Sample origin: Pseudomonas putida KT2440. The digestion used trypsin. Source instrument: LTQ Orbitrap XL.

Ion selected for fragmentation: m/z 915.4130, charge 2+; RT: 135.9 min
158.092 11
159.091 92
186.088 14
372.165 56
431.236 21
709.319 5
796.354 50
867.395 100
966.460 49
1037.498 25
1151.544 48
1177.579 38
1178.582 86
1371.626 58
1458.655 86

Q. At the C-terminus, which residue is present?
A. Arginine, i.e. R.

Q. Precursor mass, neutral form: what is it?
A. The calculation (m/z − 1.00728) × 2 returns 1828.811 Da.

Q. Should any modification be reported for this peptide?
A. No, none.

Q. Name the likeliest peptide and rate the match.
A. NAWSGYNAVASYDQQR 99%

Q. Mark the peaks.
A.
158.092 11 a2+
159.091 92 Imm-W
186.088 14 b2+
372.165 56 b3+
431.236 21 y3+
709.319 5 y5+
796.354 50 y6+
867.395 100 y7+
966.460 49 y8+
1037.498 25 y9+
1151.544 48 y10+
1177.579 38 unknown
1178.582 86 unknown
1371.626 58 y12+
1458.655 86 y13+

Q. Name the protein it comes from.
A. Peptidase M14 domain-containing protein (PP_2364, Q88KC6), residues 73 to 88.